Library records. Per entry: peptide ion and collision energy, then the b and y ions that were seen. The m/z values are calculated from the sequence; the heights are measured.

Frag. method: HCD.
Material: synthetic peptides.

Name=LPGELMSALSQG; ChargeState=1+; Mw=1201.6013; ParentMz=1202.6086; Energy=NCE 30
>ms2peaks
1127.5765  3 "b11"
1089.5245  11 "y11"
999.5179  5 "b10"
912.4859  22 "b9"
799.4019  61 "b8"
728.3647  11 "b7"
641.3327  19 "b6"
510.2922  17 "b5"
404.2140  4 "y4"
397.2082  100 "b4"
291.1299  7 "y3"
211.1441  4 "b2"

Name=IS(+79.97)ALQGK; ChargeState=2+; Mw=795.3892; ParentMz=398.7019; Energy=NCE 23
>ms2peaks
683.3124  100 "y6"
593.2695  2 "b5"
516.3140  50 "y5"
465.2109  3 "b4"
445.2769  20 "y4"
352.1268  4 "b3"
332.1928  18 "y3"
281.0897  20 "b2"
204.1343  22 "y2"
147.1128  4 "y1"

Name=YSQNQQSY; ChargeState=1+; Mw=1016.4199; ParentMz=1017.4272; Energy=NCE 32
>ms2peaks
836.3533  6 "b7"
749.3213  34 "b6"
639.2733  9 "y5"
621.2627  100 "b5"
525.2303  11 "y4"
493.2041  87 "b4"
397.1718  24 "y3"
379.1612  64 "b3"
269.1132  35 "y2"
251.1026  24 "b2"
182.0812  23 "y1"

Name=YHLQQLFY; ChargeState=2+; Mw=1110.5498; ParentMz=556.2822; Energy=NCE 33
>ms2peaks
930.4832  13 "b7"
783.4148  72 "b6"
670.3307  100 "b5"
542.2722  34 "b4"
414.2136  31 "b3"
392.2110  2 "b6++"
335.6690  13 "b5++"
329.1496  41 "y2"
301.1295  37 "b2"
271.6397  3 "b4++"
182.0812  74 "y1"

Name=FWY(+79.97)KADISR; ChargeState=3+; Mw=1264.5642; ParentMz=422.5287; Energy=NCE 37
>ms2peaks
932.4237  17 "y7"
689.3940  41 "y6"
561.2991  100 "y5"
490.2620  44 "y4"
466.7155  35 "y7++"
375.2350  79 "y3"
345.2007  9 "y6++"
334.1550  5 "b2"
262.1510  29 "y2"
175.1190  49 "y1"

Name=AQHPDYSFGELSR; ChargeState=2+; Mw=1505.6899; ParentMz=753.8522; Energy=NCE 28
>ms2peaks
1307.6014  8 "y11"
1170.5426  100 "y10"
1132.4694  1 "b10"
1073.4899  9 "y9"
958.4629  14 "y8"
795.3995  5 "y7"
712.3049  2 "b6"
708.3675  2 "y6"
654.3044  47 "y11++"
585.7749  8 "y10++"
561.2991  2 "y5"
549.2416  2 "b5"
375.2350  3 "y3"
337.1619  43 "b3"
200.1030  4 "b2"
175.1190  2 "y1"

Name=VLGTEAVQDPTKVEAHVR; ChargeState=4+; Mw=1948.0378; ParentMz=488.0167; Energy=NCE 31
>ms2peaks
1151.6167  9 "y10"
1036.5898  25 "y9"
939.5370  6 "y8"
868.9500  14 "y16++"
840.4392  5 "y15++"
838.4894  10 "y7"
789.9153  58 "y14++"
725.3940  90 "y13++"
710.3944  32 "y6"
689.8755  66 "y12++"
640.3413  54 "y11++"
617.3304  2 "y17+++"
611.3260  35 "y5"
576.3120  37 "y10++"
571.3086  8 "b6"
560.6285  1 "y15+++"
559.2932  1 "b16+++"
526.9460  1 "y14+++"
518.7985  100 "y9++"
483.9318  5 "y13+++"
482.2834  19 "y4"
470.2722  8 "y8++"
460.2528  5 "y12+++"
427.2299  2 "y11+++"
419.7483  13 "y7++"
411.2463  10 "y3"
355.7008  1 "y6++"
346.2014  12 "y9+++"
274.1874  5 "y2"
270.1812  5 "b3"
241.6453  4 "y4++"
213.1598  30 "b2"
206.1268  2 "y3++"
175.1190  15 "y1"

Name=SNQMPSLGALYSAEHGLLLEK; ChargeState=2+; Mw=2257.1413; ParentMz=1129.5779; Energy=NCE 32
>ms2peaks
1797.9745  50 "y17"
1500.8057  51 "y14"
1443.7842  9 "y13"
1372.7471  25 "y12"
1259.6631  32 "y11"
1096.5997  28 "y10"
1009.5677  7 "y9"
999.4928  7 "b10"
965.0112  6 "y18++"
938.5306  6 "y8"
899.4909  78 "y17++"
809.4880  16 "y7"
758.3502  5 "b7"
672.4291  6 "y6"
502.3235  5 "y4"
461.1813  24 "b4"
389.2395  7 "y3"
330.1408  100 "b3"
276.1554  8 "y2"
202.0822  8 "b2"
147.1128  4 "y1"

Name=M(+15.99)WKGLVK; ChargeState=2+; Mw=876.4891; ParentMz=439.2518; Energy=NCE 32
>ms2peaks
730.4610  20 "y6"
632.3225  43 "b5"
544.3817  62 "y5"
519.2384  12 "b4"
462.2169  6 "b3"
416.2867  45 "y4"
365.7342  7 "y6++"
359.2653  4 "y3"
334.1220  13 "b2"
246.1812  27 "y2"
147.1128  100 "y1"

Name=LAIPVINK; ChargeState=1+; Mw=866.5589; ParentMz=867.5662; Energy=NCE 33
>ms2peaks
754.4822  2 "y7"
683.4450  8 "y6"
607.4178  4 "b6"
570.3610  100 "y5"
494.3337  24 "b5"
473.3082  2 "y4"
395.2653  8 "b4"
374.2398  32 "y3"
298.2125  10 "b3"
261.1557  26 "y2"
185.1284  7 "b2"
147.1128  4 "y1"

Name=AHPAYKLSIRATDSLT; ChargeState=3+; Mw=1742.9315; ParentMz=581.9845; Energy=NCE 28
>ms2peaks
1204.6896  2 "y11"
1076.5946  4 "y10"
963.5106  6 "y9"
876.4785  2 "y8"
812.9439  38 "b15++"
781.4355  1 "b7"
768.4250  78 "y14++"
763.3945  3 "y7"
756.4019  73 "b14++"
719.8986  2 "y13++"
712.8859  10 "b13++"
684.3801  1 "y12++"
668.3515  2 "b6"
655.3724  1 "b12++"
540.2565  3 "b5"
391.2214  2 "b7++"
377.1932  3 "b4"
233.1496  4 "y2"
209.1033  100 "b2"
120.0655  46 "y1"

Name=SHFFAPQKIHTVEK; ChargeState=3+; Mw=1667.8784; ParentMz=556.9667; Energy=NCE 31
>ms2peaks
1150.6578  4 "y10"
1079.6207  14 "y9"
982.5680  2 "y8"
943.4785  2 "b8"
854.5094  12 "y7"
815.3835  6 "b7"
761.8937  7 "b13++"
726.4145  19 "y6"
722.9010  59 "y12++"
697.3724  3 "b12++"
687.3250  3 "b6"
649.3668  19 "y11++"
647.8382  2 "b11++"
613.3304  24 "y5"
597.3143  3 "b10++"
590.2722  30 "b5"
575.8326  22 "y10++"
540.3140  51 "y9++"
528.7849  2 "b9++"
519.2350  11 "b4"
491.7876  1 "y8++"
476.2715  12 "y4"
427.7584  4 "y7++"
375.2238  6 "y3"
372.1666  33 "b3"
363.7109  3 "y6++"
344.1661  2 "b6++"
307.1689  3 "y5++"
276.1554  13 "y2"
225.0982  100 "b2"
147.1128  20 "y1"

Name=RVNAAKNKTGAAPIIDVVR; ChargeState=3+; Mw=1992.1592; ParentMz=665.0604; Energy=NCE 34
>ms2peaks
1239.7419  4 "y12"
1182.6702  4 "b12"
1111.6470  41 "y11"
1010.5993  52 "y10"
953.5778  16 "y9"
882.5407  32 "y8"
860.4968  2 "b17++"
811.5036  100 "y7"
810.9626  5 "b16++"
754.4318  19 "b7"
753.4492  1 "b15++"
714.4509  9 "y6"
696.9072  3 "b14++"
677.3961  2 "y13++"
640.3889  36 "b6"
620.3746  4 "y12++"
601.3668  19 "y5"
591.8387  46 "b12++"
556.3202  17 "b11++"
520.8016  8 "b10++"
512.2939  27 "b5"
505.8033  2 "y10++"
492.2909  18 "b9++"
488.2827  11 "y4"
477.2926  5 "y9++"
441.7670  36 "b8++"
441.2568  8 "b4"
406.2554  11 "y7++"
377.7196  10 "b7++"
373.2558  36 "y3"
370.2197  4 "b3"
274.1874  3 "y2"
256.1768  3 "b2"
175.1190  29 "y1"